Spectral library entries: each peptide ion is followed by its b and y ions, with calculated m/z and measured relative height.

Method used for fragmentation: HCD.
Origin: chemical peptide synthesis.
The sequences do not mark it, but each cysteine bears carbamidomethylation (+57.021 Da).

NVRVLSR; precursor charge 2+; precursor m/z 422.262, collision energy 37
175.119	769	y1
214.119	223	b2
235.148	25	b4++
262.151	316	y2
315.706	83	y5++
365.240	127	y6++
370.220	321	b3
375.235	497	y3
469.288	214	b4
474.303	999	y4
582.372	293	b5
669.404	225	b6

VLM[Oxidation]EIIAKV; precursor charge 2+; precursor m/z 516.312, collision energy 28
118.086	57	y1
213.160	344	b2
246.181	213	y2
317.218	217	y3
360.195	74	b3
410.236	186	y7++
430.302	211	y4
457.773	72	b8++
466.778	477	y8++
489.238	133	b4
543.386	136	y5
602.322	163	b5
672.429	320	y6
715.406	89	b6
786.443	78	b7
819.464	999	y7
914.538	11	b8
932.549	235	y8

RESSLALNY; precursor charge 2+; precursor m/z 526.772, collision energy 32
182.081	231	y1
286.151	4	b2
287.153	9	b5++
296.124	137	y2
322.672	29	b6++
373.183	5	b3
379.214	7	b7++
409.208	6	y3
436.235	3	b8++
460.215	53	b4
480.245	3	y4
573.299	270	b5
644.336	999	b6
757.420	459	b7
871.463	224	b8

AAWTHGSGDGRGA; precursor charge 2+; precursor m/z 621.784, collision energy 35
143.081	43	b2
147.076	25	y2
329.161	106	b3
360.199	442	y4
407.184	562	y9++
430.208	57	b4
457.707	160	y10++
475.226	27	y5
532.247	88	y6
548.750	21	b11++
550.747	92	y11++
567.267	28	b5
577.260	25	b12++
586.266	72	y12++
619.279	165	y7
624.289	32	b6
676.301	999	y8
711.321	15	b7
813.360	511	y9
883.369	38	b9
914.407	309	y10
1100.487	60	y11
1171.524	9	y12